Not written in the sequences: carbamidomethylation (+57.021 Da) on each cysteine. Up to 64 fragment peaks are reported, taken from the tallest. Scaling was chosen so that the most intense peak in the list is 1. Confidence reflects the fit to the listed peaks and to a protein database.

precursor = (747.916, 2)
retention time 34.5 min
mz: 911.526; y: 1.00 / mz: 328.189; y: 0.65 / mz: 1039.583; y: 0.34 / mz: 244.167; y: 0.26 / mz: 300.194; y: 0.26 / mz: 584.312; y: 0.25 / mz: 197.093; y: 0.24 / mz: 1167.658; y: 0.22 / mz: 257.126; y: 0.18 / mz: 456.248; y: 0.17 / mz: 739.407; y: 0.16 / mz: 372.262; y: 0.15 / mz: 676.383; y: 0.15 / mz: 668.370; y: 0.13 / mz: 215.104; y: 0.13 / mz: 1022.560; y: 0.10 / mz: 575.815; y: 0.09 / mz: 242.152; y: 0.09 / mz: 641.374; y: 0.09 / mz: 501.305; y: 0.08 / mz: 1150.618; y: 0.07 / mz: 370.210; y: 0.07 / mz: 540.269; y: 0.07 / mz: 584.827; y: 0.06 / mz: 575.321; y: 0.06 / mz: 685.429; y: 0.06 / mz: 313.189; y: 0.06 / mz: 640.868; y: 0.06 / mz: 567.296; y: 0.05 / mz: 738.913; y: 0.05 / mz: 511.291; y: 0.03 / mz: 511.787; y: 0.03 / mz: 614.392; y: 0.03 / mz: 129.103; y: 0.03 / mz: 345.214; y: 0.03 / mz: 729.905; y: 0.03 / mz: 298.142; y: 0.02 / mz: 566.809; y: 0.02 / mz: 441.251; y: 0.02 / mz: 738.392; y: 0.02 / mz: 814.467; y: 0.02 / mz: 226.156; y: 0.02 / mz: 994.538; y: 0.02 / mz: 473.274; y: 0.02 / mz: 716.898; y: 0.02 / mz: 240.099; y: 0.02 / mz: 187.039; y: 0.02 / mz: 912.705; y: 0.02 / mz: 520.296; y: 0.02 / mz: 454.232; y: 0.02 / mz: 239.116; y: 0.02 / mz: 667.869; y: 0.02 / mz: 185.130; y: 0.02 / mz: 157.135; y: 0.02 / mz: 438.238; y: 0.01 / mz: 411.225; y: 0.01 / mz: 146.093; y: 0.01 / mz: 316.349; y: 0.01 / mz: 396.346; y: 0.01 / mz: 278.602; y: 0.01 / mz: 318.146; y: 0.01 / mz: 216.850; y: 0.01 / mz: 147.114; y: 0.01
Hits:
1) [+42.0106]-TALQQPEAIEKPK (confidence 99%)
Elemental formula: C66H111N17O22
Monoisotopic mass: 1493.8090 Da
Bond coverage: 12 of 12
Order not fixed by the main ion series: none
Annotation: 911.53 is y8 | 328.19 is b3 | 1039.58 is y9 | 244.17 is y2 | 300.19 is a3 | 584.31 is b5 | 197.09 is b2-H2O | 257.13 is internal QQ | 456.25 is b4 | 739.41 is p-NH3^2 | 372.26 is y3 | 676.38 is y12^2 | 215.10 is b2 | 1022.56 is y9-NH3 | 575.82 is y10-NH3^2 | 242.15 is internal LQ | 641.37 is y11^2 M+1 | 501.31 is y4 | 1150.62 is y10-NH3 | 370.21 is internal LQQ | 540.27 is internal PEAIE | 575.32 is y10-H2O^2 | 685.43 is y6 | 313.19 is internal ALQ | 640.87 is y11^2 | 738.91 is p-H2O^2 | 511.29 is y9-H2O^2 | 511.79 is y9-NH3^2 | 614.39 is y5 | 129.10 is y1-H2O | 298.14 is internal PEA | 441.25 is internal ALQQ | 814.47 is y7 | 226.16 is y2-H2O | 520.30 is y9^2 | 667.87 is y12-NH3^2 | 185.13 is internal AL | 157.14 is internal AL-CO | 438.24 is b4-H2O | 411.23 is internal PEAI | 147.11 is y1

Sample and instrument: The origin of the sample is Homo sapiens. The protease used was trypsin. Spectra were acquired by HCD fragmentation.